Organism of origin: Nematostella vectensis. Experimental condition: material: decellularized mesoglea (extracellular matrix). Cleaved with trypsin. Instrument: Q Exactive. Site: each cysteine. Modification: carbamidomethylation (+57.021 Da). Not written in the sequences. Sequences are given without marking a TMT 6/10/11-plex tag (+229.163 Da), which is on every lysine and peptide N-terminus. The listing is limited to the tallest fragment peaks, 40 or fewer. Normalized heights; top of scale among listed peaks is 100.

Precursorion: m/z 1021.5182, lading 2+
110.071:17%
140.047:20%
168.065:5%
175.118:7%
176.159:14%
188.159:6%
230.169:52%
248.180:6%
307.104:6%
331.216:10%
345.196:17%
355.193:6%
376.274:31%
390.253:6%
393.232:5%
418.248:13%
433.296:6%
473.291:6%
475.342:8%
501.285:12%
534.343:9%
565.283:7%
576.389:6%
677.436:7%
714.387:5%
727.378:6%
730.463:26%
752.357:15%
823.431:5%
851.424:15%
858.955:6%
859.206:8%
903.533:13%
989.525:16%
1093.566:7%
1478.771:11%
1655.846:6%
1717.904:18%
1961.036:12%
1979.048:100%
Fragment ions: 376.274 -> y1 +K | 475.342 -> y2 +V | 576.389 -> y3 +T | 677.436 -> y4 +T | 903.533 -> y6 +PE | 331.216 -> b1 +T | 418.248 -> b2 +S | 565.283 -> b3 +M[+15.9949] | 501.285 -> b3-64 | 727.378 -> b5-64 | 390.253 -> a2 | 989.525 -> prec-64^2 | 230.169 -> intact tag
Peptide: TSM[+15.9949]PEFNSPETTVK, 90%
Mods: oxidation on M3 | Elemental formula: C83[13C]8H146N18[15N]2O30S | Bonds covered: 8 of 13 | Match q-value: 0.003 | Observed mass: 2041.022 Da | Residues the ladder does not order: P4-S8, P9-E10